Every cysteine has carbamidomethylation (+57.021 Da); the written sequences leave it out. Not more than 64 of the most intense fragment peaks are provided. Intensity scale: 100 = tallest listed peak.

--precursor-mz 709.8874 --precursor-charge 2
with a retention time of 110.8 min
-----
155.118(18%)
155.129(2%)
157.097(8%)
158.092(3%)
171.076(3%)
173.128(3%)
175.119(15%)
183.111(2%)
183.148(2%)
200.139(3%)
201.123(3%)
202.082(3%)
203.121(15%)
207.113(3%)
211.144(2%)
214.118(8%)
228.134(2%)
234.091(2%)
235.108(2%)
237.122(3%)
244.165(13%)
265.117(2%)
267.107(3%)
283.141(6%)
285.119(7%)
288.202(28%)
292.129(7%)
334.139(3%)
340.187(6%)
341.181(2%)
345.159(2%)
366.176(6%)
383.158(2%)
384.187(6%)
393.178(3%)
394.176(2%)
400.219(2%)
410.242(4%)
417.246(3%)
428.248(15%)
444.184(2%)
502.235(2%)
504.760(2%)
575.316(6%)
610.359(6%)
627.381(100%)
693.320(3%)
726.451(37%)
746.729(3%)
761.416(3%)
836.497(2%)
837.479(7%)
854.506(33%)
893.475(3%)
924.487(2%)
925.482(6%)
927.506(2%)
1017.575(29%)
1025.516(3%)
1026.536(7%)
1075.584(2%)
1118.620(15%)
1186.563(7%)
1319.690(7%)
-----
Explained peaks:
y1 175.119
y2 288.202
y3 417.246
y5 627.381
y6 726.451
y7 854.506
y8 1017.575
y9 1118.620
y12 1319.690
b2 157.097
b3 214.118
b7 693.320
y1-17 158.092
y3-17 400.219
y5-17 610.359
y7-18 836.497
y7-17 837.479
b4-18 283.141
b5-18 384.187
internal-PI-28 183.148
internal-QV-28 200.139
internal-GGS 202.082
internal-PI 211.144
internal-QV 228.134
internal-TY-28 237.122
internal-TY 265.117
internal-YQ 292.129
internal-PIE 340.187
internal-TYQ 393.178
Candidate: VGGSTYQVPIEIR 99%
Elemental formula: C63H103N17O20; Backbone bonds with an ion: 11 of 12; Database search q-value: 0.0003; Precursor neutral mass: 1417.760 Da; Order not shown by the fragments: P9-I10

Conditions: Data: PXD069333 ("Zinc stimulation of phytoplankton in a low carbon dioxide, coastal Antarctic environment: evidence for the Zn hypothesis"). Protease for the digest: trypsin. Spectrometer: Orbitrap Fusion.